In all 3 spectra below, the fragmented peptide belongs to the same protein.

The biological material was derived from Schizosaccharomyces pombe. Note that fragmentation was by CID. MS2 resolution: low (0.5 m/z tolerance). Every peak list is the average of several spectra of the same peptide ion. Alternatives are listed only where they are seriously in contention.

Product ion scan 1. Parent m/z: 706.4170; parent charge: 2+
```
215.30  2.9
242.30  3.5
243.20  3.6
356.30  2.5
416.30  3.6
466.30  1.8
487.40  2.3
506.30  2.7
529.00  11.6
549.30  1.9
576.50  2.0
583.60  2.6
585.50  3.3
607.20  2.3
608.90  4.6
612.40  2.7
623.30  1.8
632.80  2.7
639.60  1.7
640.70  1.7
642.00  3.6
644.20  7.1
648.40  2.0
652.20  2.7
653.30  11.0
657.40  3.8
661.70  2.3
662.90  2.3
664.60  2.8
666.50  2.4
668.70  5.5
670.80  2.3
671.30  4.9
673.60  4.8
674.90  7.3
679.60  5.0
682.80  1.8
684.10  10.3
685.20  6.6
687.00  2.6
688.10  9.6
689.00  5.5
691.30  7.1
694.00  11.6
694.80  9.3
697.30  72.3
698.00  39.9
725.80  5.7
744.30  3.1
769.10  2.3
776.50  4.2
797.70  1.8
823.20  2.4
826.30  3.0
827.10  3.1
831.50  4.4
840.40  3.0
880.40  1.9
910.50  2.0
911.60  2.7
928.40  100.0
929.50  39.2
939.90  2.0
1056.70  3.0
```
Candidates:
* ELLKPSASVALQR, probability 99%
Peak identities:
928.40	y9
697.30	precursor-H2O(2+)
929.50	y9 isotope
529.00	y10(2+)
673.60	y6
831.50	y8
243.20	b2
416.30	y3
1056.70	y10
215.30	a2
911.60	y9-NH3
356.30	b3
487.40	y4
910.50	y9-H2O

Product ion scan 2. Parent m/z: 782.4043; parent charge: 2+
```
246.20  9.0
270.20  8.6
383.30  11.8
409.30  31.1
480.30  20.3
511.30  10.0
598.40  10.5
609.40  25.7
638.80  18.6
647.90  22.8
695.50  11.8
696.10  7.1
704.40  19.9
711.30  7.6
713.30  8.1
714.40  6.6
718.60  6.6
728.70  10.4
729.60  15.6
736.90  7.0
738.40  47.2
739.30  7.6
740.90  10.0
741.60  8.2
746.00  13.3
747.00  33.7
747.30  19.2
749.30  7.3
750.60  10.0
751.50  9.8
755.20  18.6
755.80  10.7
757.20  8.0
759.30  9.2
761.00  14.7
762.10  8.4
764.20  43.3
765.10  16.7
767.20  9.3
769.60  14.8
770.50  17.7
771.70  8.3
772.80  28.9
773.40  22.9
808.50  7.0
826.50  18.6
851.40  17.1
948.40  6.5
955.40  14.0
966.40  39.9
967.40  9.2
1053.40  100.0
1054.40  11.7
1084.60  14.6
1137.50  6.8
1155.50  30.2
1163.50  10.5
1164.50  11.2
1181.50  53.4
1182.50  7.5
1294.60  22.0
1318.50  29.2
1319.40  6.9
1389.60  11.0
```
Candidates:
* GVILQSDIEEAYAR, probability 99%
Peak identities:
1053.40	y9
1181.50	y10
738.40	y6
966.40	y8
409.30	y3
1155.50	b11
1318.50	b12
609.40	y5
773.40	precursor-H2O(2+)
647.90	y11(2+)
1294.60	y11
480.30	y4
704.40	y12(2+)
826.50	b8
851.40	y7
1084.60	b10
955.40	b9
383.30	b4
1054.40	y9 isotope
1164.50	y10-NH3
1389.60	b13
598.40	b6
1163.50	y10-H2O
511.30	b5
967.40	y8 isotope
246.20	y2
270.20	b3
713.30	b7
739.30	y6 isotope
1182.50	y10 isotope
808.50	b8-H2O
1319.40	b12 isotope
1137.50	b11-H2O
948.40	y8-H2O

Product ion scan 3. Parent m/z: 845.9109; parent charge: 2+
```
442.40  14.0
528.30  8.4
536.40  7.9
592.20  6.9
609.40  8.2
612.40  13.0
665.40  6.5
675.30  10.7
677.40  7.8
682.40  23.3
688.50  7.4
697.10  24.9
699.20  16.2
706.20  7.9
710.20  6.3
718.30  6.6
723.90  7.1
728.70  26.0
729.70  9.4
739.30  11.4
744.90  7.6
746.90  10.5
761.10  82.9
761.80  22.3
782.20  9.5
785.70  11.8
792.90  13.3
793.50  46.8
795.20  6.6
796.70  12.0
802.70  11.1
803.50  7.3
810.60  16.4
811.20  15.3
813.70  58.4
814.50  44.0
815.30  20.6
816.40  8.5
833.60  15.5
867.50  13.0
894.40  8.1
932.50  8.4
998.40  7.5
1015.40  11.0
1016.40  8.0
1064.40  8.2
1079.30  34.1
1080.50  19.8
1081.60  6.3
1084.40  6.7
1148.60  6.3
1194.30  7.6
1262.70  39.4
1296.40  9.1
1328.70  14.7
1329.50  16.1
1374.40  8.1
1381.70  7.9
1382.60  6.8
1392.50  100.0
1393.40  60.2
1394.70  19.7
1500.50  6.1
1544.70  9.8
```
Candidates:
* AVKPTDM(+15.99)EQFAFYK, probability 99%
Peak identities:
1392.50	y11
761.10	y12(2+)
1393.40	y11 isotope
1079.30	y8
697.10	y11(2+)
1080.50	y8 isotope
810.60	y13(2+)
612.40	b6
675.30	y5
1544.70	b13
528.30	y4
932.50	y7
1381.70	b12
1194.30	y9
998.40	b9-H2O
1382.60	b12 isotope

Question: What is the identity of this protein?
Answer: 26S proteasome regulatory subunit 6B homolog (rpt3, O74894).

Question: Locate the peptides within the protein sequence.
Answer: ELLKPSASVALQR (91-103), GVILQSDIEEAYAR (362-375), AVKPTDMEQFAFYK (376-389).

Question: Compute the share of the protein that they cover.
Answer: 41 of its 389 residues (11%).